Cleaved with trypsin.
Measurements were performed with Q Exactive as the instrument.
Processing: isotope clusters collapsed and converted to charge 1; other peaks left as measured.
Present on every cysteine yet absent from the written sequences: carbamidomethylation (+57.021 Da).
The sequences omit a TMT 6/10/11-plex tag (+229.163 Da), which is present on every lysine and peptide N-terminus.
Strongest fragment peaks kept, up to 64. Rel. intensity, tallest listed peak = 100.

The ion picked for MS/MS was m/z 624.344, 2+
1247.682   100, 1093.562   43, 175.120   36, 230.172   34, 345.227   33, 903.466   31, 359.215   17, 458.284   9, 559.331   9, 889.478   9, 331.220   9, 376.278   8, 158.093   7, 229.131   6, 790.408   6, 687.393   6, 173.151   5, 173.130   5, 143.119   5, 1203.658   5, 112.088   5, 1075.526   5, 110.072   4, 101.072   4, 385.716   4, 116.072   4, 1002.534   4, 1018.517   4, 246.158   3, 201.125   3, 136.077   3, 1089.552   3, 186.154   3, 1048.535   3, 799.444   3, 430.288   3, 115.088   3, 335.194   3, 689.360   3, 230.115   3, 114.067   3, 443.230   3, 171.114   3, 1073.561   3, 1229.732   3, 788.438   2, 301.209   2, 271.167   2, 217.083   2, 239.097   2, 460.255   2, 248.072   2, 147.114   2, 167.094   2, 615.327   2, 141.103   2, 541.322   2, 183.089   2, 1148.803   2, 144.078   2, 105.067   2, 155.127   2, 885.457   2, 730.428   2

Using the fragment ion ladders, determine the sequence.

The precursor ion at m/z 624.344 carries charge 2+, so its neutral mass is 1246.673 Da.

Start at 19.018 (water plus a proton) and follow the y series from the C-terminus:
y1 175.120: +156.102 = R
y2 246.158: +71.038 = A
y3 345.227: +99.069 = V
y4 460.255: +115.028 = D
y6 689.360: +229.105 = a gap that fits Q + T (order open)
y7 790.408: +101.048 = T
y8 889.478: +99.070 = V
Interval from the last y ion to the full peptide (MH+): 358.20 = E with the terminal +229.16

The b series goes from the N-terminus, and its starting value is a proton (1.007):
b1 359.215: +358.208 = E with the terminal +229.16
b2 458.284: +99.069 = V
b3 559.331: +101.047 = T
b4 687.393: +128.062 = Q
b5 788.438: +101.045 = T
b6 903.466: +115.028 = D
b7 1002.534: +99.068 = V
b8 1073.561: +71.027 = A
Difference between MH+ less water and the last b ion: 156.11 = R

The matching peptide is EVTQTDVAR; 1246.672 Da is its calculated mass.

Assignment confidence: 99%
Peak assignments:
* 101.072 = immonium Q
* 112.088 = immonium R-NH3
* 143.119 = int(VA-CO)
* 158.093 = y1-NH3
* 171.114 = int(VA)
* 173.130 = int(VT-CO)
* 175.120 = y1
* 201.125 = int(VT)
* 217.083 = int(TD)
* 229.131 = y2-NH3
* 230.115 = int(TQ)
* 230.172 = cleaved tag
* 246.158 = y2
* 331.220 = a1
* 345.227 = y3
* 359.215 = b1
* 430.288 = a2
* 443.230 = y4-NH3
* 458.284 = b2
* 460.255 = y4
* 541.322 = b3-H2O
* 559.331 = b3
* 687.393 = b4
* 689.360 = y6
* 788.438 = b5
* 790.408 = y7
* 885.457 = b6-H2O
* 889.478 = y8
* 903.466 = b6
* 1002.534 = b7
* 1073.561 = b8
* 1247.682 = precursor